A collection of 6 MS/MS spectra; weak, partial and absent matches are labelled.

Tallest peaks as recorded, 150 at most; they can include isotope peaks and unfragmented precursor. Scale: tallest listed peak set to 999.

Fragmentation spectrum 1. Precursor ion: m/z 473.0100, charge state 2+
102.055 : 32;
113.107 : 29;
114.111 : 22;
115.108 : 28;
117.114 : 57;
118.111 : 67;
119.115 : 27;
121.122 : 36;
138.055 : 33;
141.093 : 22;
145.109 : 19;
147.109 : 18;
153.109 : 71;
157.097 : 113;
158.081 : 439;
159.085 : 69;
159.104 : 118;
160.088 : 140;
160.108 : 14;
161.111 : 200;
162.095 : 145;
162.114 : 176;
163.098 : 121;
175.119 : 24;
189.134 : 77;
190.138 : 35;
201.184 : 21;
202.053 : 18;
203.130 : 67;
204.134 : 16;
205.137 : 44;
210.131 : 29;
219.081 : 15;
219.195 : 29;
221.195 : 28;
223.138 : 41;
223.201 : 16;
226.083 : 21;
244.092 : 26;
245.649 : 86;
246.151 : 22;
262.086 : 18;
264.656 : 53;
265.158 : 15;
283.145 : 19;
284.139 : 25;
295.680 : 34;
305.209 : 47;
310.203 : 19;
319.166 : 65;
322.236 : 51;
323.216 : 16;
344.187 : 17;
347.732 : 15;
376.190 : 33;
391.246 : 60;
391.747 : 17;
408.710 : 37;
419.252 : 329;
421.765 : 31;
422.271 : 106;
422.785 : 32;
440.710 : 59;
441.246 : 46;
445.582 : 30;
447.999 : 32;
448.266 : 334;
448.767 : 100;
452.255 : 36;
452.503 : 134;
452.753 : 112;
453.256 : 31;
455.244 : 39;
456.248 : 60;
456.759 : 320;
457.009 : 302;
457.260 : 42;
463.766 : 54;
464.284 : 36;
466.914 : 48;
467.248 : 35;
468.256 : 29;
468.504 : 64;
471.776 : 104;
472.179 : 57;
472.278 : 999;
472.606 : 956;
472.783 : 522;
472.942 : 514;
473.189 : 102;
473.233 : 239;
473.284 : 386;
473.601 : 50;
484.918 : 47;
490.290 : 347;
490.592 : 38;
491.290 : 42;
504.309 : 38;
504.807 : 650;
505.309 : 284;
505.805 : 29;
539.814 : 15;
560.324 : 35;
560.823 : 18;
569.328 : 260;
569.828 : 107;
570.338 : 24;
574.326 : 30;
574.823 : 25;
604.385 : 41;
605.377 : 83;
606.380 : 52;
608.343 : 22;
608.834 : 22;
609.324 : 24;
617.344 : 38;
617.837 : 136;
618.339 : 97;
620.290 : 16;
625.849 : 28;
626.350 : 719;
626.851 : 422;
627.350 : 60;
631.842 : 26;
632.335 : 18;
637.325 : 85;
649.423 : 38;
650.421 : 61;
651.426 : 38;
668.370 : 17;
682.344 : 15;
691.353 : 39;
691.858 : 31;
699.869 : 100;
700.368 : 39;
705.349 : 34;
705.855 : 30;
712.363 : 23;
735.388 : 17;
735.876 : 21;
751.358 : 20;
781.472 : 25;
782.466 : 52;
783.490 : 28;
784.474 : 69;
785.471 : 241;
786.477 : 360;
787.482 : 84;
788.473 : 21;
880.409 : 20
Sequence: no confident match
Neutral mass: 944.005 Da

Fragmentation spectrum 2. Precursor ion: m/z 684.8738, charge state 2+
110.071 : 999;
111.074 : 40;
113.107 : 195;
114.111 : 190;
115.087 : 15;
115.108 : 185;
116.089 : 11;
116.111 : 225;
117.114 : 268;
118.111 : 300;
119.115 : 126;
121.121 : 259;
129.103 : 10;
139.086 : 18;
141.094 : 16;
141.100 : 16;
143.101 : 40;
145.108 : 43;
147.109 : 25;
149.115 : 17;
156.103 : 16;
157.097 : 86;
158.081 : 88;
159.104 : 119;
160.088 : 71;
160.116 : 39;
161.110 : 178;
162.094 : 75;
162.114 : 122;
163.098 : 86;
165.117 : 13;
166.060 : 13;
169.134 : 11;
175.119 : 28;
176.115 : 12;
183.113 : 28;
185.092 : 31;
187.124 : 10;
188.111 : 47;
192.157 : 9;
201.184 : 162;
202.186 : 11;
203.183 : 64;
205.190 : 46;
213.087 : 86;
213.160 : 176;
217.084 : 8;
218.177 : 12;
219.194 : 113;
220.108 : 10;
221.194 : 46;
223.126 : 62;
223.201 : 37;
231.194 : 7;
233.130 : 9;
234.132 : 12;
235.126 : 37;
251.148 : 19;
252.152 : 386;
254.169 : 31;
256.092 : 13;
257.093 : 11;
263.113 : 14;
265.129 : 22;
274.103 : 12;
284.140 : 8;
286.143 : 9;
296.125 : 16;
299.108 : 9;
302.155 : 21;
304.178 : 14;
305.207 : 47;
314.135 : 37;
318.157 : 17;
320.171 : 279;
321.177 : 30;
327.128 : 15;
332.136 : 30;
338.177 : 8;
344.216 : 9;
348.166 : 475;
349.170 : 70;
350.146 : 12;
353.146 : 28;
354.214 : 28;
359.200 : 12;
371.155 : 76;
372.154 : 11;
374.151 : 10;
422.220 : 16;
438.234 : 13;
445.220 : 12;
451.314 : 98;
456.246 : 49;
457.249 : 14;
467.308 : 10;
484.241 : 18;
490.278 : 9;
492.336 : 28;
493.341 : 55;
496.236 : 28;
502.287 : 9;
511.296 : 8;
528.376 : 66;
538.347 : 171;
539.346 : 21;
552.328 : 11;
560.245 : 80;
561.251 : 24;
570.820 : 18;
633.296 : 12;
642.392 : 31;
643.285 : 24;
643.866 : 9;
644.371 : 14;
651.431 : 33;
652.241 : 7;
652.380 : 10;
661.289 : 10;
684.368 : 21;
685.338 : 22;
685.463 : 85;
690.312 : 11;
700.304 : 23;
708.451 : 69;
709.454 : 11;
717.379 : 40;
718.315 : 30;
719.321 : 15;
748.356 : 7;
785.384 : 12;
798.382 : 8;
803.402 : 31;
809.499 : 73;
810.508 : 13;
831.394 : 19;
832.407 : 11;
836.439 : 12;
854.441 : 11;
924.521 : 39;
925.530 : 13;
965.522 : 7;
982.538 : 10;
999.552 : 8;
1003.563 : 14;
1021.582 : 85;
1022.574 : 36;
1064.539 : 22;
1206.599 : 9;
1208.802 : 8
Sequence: unknown
Neutral mass: 1367.733 Da

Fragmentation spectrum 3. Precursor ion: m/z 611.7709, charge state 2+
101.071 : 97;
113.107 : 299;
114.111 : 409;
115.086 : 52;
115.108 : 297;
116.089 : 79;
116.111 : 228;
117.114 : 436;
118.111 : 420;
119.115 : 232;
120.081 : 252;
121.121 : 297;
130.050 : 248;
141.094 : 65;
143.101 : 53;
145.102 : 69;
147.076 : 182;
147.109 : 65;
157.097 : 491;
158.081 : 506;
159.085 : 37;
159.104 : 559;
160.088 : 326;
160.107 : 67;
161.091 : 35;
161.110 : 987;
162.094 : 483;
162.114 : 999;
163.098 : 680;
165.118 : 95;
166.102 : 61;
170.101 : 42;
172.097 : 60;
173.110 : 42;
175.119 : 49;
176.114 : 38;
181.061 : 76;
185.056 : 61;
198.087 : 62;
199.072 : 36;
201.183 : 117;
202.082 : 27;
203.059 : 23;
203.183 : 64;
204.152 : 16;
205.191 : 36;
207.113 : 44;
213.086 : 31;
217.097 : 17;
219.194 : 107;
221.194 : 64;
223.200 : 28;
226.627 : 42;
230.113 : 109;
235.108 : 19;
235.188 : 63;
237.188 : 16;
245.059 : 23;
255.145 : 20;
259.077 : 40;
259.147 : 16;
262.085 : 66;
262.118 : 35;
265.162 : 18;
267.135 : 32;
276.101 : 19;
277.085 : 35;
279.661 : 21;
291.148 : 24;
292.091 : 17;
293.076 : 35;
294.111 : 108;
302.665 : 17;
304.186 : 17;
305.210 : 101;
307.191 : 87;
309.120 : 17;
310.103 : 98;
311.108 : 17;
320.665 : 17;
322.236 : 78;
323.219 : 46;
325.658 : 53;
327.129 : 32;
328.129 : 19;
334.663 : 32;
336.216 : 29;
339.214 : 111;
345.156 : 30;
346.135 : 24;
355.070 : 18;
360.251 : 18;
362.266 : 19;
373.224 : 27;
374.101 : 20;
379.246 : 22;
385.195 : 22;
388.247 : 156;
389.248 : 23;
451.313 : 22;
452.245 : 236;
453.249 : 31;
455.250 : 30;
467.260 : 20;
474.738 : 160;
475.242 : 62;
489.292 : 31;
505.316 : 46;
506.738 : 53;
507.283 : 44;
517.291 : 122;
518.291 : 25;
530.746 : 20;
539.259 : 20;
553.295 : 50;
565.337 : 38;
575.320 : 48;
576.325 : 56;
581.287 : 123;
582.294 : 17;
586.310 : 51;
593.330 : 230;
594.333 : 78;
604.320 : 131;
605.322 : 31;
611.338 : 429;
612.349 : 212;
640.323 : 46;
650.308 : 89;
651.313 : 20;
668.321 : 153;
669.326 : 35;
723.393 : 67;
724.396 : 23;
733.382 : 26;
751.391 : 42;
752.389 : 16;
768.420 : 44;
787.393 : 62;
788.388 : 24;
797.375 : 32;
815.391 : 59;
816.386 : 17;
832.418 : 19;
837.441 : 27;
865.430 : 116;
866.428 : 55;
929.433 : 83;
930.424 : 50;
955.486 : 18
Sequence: [+304.2054]-M[+15.9949]ESFNM[+15.9949]Q
Conf.: 90%
Monoisotopic mass: 1221.5313 Da | Matched intensity: 33% | Neutral mass: 1221.527 Da | Residues whose order the peaks leave open: none
Peaks accounted for:
101.071  imm(Q)
113.107  tag reporter
114.111  tag reporter
115.108  tag reporter
116.111  tag reporter
117.114  tag reporter
118.111  tag reporter
119.115  tag reporter
121.121  tag reporter
130.050  y1-NH3
147.076  y1
230.113  y2-CH4SO
276.101  y2-H2O
277.085  y2-NH3
294.111  y2
305.210  whole tag
452.245  b1
453.249  b1+i
517.291  b2-CH4SO
518.291  b2-CH4SO+i
553.295  a2
581.287  b2
582.294  b2+i
604.320  b3-CH4SO
605.322  b3-CH4SO+i
640.323  a3
650.308  b3-H2O
651.313  b3-H2O+i
668.321  b3
669.326  b3+i
751.391  b4-CH4SO
752.389  b4-CH4SO+i
787.393  a4
797.375  b4-H2O
815.391  b4
865.430  b5-CH4SO
866.428  b5-CH4SO+i
929.433  b5

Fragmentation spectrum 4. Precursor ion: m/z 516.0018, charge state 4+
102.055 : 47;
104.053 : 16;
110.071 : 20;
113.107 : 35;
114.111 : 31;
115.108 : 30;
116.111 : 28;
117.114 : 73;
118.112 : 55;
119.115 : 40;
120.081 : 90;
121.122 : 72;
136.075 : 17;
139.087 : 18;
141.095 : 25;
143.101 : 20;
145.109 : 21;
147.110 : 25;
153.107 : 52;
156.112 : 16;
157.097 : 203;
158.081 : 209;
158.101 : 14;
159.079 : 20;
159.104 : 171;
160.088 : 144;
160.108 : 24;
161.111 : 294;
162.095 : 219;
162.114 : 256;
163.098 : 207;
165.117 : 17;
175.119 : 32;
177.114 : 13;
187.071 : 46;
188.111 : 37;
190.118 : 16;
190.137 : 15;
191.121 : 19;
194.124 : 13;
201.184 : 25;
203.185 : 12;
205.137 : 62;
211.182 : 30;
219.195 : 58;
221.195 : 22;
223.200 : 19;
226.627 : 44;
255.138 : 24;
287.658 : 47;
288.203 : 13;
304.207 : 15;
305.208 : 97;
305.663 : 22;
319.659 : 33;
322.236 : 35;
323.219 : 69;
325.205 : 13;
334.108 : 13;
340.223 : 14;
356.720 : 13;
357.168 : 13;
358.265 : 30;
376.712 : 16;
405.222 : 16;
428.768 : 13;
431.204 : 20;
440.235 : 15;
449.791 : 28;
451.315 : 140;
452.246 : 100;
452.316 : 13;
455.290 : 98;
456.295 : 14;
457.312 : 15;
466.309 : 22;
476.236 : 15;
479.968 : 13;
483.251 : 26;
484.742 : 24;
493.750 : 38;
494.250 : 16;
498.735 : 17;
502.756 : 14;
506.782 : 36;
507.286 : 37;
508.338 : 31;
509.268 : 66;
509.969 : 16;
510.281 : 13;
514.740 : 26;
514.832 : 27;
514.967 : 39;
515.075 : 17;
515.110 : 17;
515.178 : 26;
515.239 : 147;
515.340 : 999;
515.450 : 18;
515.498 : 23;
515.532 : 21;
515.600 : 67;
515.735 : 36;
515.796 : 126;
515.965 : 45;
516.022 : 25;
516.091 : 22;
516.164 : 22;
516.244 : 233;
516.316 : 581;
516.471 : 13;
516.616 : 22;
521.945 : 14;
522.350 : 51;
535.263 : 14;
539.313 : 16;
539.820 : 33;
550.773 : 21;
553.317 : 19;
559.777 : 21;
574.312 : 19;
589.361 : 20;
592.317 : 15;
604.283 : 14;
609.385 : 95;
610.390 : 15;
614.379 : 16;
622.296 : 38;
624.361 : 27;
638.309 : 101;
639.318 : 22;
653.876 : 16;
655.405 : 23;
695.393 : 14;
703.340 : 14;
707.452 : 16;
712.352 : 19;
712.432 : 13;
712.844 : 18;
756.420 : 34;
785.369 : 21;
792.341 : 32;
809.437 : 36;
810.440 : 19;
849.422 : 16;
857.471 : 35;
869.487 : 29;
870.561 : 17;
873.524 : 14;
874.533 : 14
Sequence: none found
Neutral mass: 2059.978 Da

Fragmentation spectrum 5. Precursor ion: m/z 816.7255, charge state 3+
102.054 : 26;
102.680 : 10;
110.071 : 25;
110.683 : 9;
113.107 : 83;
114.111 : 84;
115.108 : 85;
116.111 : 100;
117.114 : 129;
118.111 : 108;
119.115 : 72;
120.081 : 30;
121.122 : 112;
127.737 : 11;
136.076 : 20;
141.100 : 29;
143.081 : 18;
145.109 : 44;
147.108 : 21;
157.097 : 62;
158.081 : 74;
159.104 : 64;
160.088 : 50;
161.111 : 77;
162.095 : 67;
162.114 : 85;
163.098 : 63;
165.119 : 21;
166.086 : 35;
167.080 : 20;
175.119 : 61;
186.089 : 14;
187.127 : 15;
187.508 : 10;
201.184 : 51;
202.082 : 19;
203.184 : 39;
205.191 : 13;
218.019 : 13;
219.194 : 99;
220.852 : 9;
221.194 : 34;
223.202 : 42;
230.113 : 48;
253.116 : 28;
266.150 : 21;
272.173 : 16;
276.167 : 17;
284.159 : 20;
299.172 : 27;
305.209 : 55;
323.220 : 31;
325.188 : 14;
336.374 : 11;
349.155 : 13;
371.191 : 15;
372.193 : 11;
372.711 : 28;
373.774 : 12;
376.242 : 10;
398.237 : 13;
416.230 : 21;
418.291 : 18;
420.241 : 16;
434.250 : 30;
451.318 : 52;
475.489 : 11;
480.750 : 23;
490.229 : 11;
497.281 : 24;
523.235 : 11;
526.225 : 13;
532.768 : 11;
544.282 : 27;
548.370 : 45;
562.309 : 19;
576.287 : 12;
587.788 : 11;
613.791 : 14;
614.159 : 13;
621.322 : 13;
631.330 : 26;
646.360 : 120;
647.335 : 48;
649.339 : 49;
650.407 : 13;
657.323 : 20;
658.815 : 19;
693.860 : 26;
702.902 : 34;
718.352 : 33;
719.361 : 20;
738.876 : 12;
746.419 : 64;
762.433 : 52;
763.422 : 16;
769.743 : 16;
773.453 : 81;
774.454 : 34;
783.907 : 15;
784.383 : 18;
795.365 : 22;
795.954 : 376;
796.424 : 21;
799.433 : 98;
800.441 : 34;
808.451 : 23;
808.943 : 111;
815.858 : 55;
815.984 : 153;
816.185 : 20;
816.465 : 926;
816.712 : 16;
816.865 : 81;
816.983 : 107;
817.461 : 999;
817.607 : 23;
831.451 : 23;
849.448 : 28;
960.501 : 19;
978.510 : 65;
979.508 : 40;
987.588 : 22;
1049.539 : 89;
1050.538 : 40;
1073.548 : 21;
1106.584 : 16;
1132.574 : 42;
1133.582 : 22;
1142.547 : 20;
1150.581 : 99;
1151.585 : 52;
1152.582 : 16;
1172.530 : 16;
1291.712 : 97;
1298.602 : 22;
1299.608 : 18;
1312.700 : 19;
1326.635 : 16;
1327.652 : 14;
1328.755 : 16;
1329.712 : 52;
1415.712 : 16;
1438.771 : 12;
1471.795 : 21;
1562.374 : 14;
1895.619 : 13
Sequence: [+304.2054]-EQSLSEATPSVSTANSTSNSF
Conf.: 98%
Monoisotopic mass: 2447.1607 Da | Matched intensity: 22% | Neutral mass: 2447.155 Da | Residues whose order the peaks leave open: P9-N19
Peaks accounted for:
102.054  imm(E)
113.107  tag reporter
114.111  tag reporter
115.108  tag reporter
116.111  tag reporter
117.114  tag reporter
118.111  tag reporter
119.115  tag reporter
121.122  tag reporter
166.086  y1
253.116  y2
305.209  whole tag
349.155  y3-H2O
434.250  b1
562.309  b2
631.330  b3-H2O
649.339  b3
762.433  b4
831.451  b5-H2O
849.448  b5
960.501  b6-H2O
978.510  b6
979.508  b6+i
1049.539  b7
1050.538  b7+i
1132.574  b8-H2O
1133.582  b8-H2O+i
1150.581  b8
1151.585  b8+i
1152.582  b8+2i
1298.602  y13
1299.608  y13+i
1415.712  b11-H2O

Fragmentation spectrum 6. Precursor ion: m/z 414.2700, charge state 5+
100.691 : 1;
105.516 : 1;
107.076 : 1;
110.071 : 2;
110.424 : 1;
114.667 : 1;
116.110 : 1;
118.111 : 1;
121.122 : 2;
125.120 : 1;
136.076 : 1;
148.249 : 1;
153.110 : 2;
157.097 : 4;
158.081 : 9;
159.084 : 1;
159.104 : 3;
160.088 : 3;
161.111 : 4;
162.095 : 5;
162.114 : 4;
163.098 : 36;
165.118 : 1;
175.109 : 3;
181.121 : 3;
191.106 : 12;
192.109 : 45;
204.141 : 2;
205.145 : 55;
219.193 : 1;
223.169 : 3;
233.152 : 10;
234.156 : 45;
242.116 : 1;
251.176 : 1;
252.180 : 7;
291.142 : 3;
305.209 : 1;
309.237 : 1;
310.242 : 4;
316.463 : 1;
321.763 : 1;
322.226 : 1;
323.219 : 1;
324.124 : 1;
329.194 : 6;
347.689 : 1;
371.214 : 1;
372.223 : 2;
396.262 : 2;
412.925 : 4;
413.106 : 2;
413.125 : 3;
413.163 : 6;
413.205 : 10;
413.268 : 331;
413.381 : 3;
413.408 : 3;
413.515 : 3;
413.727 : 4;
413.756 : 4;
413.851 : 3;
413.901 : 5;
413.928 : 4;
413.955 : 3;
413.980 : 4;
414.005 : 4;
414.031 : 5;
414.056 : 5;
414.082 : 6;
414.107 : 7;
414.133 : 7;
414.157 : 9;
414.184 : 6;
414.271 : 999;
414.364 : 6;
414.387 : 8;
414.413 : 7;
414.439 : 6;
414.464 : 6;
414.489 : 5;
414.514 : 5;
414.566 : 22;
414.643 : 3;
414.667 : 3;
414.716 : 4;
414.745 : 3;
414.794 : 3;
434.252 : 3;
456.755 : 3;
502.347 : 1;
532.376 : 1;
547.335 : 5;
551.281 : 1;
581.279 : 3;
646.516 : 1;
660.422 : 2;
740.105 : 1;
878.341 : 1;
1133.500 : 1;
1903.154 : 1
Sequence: unassigned
Neutral mass: 2066.314 Da

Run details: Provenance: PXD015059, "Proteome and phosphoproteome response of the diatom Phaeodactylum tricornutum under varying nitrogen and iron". The material is from Phaeodactylum tricornutum. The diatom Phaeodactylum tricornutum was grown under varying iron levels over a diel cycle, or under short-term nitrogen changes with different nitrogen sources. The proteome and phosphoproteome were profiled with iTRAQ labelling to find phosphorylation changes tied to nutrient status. For digestion, trypsin was used. These spectra were measured on LTQ Orbitrap Velos.